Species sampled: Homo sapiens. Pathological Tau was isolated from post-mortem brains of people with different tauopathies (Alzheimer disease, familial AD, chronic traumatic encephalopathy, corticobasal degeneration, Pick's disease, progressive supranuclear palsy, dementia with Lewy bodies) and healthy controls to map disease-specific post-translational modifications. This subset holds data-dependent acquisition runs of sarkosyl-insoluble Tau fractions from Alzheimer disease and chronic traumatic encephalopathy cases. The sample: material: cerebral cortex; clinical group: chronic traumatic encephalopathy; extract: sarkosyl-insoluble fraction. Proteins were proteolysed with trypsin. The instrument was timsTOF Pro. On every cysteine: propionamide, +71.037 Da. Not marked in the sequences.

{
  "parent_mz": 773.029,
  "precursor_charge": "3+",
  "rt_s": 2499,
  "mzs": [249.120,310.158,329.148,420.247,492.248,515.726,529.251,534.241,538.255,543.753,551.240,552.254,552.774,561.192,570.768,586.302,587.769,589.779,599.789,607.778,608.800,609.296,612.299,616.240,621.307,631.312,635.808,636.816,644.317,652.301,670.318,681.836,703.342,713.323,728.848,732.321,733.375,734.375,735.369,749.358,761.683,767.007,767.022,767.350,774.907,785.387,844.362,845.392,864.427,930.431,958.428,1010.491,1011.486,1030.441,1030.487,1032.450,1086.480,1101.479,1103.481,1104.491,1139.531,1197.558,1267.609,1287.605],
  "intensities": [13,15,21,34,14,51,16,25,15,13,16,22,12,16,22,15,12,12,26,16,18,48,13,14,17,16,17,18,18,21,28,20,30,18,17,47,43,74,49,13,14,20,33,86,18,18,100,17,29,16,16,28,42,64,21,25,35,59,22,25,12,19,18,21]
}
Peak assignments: 670.318: y5 | 844.362: y6 +C | 1030.441: y7 +W | 515.726: y7^2 | 1101.479: y8 +A | 551.240: y8^2 | 607.778: y9^2 +L | 930.431: y15^2 | 1030.487: y17^2 +AE | 329.148: b3 +QEA | 749.358: b6 +EKY | 1103.481: b10 | 552.254: b10^2 | 608.800: b11^2 +L | 1287.605: b12 +A | 644.317: b12^2 | 652.301: y5-18 | 1197.558: y9-17 | 732.321: b6-17 | 1086.480: b10-17 | 599.789: b11-18^2 | 635.808: b12-17^2 | 728.848: b13-17^2 | 767.022: precursor-18^3 | 767.350: precursor-17^3 | 492.248: int AEKY | 1104.491: b10 iso1
Interpretation: QEAEKYPGAELAWCQEEHK - 0.99
Modifications: only the fixed ones; Chemical formula: C101H149N27O34S; Calculated mass: 2316.0481 Da; Matched intensity: 50%; Backbone bonds with an ion: 9 of 18; Source protein: 2-oxoglutarate dehydrogenase-like, mitochondrial (OGDHL, Q9ULD0); Neutral mass: 2316.065 Da